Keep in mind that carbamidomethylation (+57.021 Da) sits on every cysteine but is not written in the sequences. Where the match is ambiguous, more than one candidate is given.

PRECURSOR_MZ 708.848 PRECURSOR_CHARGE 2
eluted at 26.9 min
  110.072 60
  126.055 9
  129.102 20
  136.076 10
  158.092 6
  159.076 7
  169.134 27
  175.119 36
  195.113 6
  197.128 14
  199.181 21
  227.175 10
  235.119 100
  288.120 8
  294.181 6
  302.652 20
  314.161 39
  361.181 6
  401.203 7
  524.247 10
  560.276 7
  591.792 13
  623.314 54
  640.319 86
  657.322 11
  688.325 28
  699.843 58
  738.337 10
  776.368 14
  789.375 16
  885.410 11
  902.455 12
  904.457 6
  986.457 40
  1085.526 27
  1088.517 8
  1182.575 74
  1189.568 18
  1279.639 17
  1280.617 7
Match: HPPVTFDVGYER (confidence 0.99)
Elemental formula: C65H93N17O19; Explained intensity: 78%; Bond coverage: 9 of 11; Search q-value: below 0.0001; Protein: Actin protein 3B (EmuJ_000292600, A0A068XZE9); Organism: Echinococcus multilocularis; Observed mass: 1415.681 Da
Fragment ions: y1 = 175.119, y4 = 524.247, y5 = 623.314, y6 = 738.337, y7 = 885.410, y8 = 986.457, y9 = 1085.526, y10 = 1182.575, y10^2 = 591.792, y11 = 1279.639, y11^2 = 640.319, b2 = 235.119, y1-NH3 = 158.092, b3-H2O = 314.161, b7-H2O = 776.368, precursor-H2O^2 = 699.843, PV-CO internal = 169.134, PP internal = 195.113, PV internal = 197.128, PPV internal = 294.181, PPVTFD internal = 657.322, H immonium = 110.072, Y immonium = 136.076

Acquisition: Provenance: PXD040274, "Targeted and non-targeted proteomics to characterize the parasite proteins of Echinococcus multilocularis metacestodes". Species: Echinococcus multilocularis. The sample: material: metacestode vesicle tissue; method: nanoLC C18, Q Exactive, data-dependent label-free. Protease used: trypsin. The data were collected using HCD fragmentation.